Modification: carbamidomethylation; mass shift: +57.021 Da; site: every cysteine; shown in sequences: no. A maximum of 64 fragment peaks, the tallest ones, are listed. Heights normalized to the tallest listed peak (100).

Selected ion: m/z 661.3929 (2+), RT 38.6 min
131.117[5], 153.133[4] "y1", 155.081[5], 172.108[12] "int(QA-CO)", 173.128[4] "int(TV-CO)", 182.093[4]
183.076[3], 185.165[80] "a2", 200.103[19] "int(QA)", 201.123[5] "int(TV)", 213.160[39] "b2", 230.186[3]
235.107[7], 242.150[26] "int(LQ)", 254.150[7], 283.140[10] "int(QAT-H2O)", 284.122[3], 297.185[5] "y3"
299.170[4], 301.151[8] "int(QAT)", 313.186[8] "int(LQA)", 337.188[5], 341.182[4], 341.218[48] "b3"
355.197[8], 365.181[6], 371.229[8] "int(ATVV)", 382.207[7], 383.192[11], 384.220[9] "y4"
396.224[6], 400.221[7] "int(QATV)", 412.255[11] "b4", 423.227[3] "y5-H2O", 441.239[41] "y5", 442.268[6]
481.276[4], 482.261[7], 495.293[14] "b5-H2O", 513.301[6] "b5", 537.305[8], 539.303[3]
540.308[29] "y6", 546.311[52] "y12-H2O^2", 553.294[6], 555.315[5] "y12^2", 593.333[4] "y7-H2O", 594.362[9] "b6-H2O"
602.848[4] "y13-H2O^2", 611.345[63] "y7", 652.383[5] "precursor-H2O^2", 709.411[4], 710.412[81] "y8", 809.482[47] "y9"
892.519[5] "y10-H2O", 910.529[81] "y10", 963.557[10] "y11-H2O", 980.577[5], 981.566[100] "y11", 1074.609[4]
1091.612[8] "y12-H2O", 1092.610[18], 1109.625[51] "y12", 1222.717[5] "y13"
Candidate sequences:
  VLQATVVAVGSGSK(+6.02)	99%
Matched intensity: 86%
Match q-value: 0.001
Precursor neutral mass: 1320.771 Da
Residues the ladder does not order: G12-S13

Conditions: The sample originates from Homo sapiens. Proteins were digested with trypsin. The method of fragmentation was HCD.